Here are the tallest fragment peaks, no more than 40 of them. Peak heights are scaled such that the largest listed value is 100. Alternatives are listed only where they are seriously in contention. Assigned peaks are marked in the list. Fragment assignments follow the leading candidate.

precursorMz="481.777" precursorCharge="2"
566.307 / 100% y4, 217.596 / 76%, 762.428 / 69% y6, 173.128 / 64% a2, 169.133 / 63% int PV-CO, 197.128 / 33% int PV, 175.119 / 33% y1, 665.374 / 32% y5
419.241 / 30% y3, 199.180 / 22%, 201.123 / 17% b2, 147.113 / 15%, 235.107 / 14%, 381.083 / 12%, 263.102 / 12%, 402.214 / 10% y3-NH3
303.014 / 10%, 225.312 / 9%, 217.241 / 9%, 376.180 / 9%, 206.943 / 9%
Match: SLPVFPFR
Assignment confidence: 99%
Modified residues: none
Share of listed intensity explained: 70%
Organism: Homo sapiens
Residues the ladder does not order: S1-L2, P6-F7

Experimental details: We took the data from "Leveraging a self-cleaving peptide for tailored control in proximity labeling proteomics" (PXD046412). Origin (species): Homo sapiens. The study tests a T2A self-cleaving peptide and a non-cleavable mutant as matched controls for TurboID proximity labeling, so that the protein of interest is present in both experimental and control setups. It is applied to find interactors of the glucocorticoid receptor and the SARS-CoV-2 nucleocapsid and NSP7 proteins in doxycycline-inducible human cells. Sample details: material: cells; extract: streptavidin pull-down of biotinylated proteins. The proteins underwent trypsin digestion. The spectra were recorded on Q Exactive HF. Peaks come from MaxQuant's processed lists, in which most multiply charged fragments are given as 1+.